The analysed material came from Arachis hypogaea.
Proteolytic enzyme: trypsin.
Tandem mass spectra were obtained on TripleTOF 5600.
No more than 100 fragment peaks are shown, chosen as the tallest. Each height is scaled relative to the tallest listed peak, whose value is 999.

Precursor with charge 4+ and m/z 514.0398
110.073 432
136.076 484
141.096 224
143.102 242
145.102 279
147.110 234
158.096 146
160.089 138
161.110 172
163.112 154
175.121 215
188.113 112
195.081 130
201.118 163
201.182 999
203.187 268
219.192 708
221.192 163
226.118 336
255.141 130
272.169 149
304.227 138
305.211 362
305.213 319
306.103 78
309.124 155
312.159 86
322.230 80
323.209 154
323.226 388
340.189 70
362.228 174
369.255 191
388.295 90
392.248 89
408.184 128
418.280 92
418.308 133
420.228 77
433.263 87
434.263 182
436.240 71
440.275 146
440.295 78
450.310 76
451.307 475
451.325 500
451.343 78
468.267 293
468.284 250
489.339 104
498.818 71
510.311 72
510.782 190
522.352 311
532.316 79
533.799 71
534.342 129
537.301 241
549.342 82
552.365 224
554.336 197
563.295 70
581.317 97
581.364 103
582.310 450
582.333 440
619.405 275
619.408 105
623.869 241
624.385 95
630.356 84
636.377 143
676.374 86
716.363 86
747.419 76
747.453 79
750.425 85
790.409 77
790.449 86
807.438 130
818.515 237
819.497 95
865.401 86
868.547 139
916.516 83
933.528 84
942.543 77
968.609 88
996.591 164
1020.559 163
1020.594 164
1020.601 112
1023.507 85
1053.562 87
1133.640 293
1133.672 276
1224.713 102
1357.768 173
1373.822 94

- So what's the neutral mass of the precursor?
  2052.130 Da; that is (m/z − 1.00728) times 4.

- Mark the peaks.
  y1 175.121 | y2 272.169 | y4 818.515 | y5 933.528 | y6 1020.559 | y6++ 510.782 | y7 1133.672 | y8++ 623.869 | b1 468.284 | b2 582.310 | b4 807.438 | y2-NH3 255.141 | y5-NH3 916.516 | y9-NH3 1357.768 | b4-NH3 790.409 | a1 440.275 | immonium Y 136.076 | intact tag 305.211

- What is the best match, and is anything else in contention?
  [iTRAQ8plex]-YNPQIISDNK[iTRAQ8plex]PR
P(correct): 99%